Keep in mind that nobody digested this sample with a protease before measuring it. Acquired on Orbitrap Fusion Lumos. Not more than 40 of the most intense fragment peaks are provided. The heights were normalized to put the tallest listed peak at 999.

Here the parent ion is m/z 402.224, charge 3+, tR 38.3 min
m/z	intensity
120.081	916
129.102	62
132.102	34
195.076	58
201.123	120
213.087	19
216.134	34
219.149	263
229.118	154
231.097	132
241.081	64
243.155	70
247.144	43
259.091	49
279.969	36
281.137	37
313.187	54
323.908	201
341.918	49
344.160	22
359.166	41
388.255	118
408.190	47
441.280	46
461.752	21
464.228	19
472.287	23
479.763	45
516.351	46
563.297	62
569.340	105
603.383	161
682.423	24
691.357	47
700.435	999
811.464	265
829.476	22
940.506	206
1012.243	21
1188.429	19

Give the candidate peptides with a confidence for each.
FVEEPSKKGAL
Confidence in the match: 0.99
Alternative assignments: none

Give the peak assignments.
y1 at 132.102, y4 at 388.255, y5 at 516.351, y6 at 603.383, y7 at 700.435, y8 at 829.476, y9^2 at 479.763, b2 at 247.144, y7-H2O at 682.423, y8-H2O at 811.464, y9-H2O at 940.506, a2 at 219.149, int VE-CO at 201.123, int SK at 216.134, int VE at 229.118, int EE-CO at 231.097, int EE-H2O at 241.081, int EE at 259.091, int PSK at 313.187, int PSKK at 441.280, int PSKKGA at 569.340, immonium F at 120.081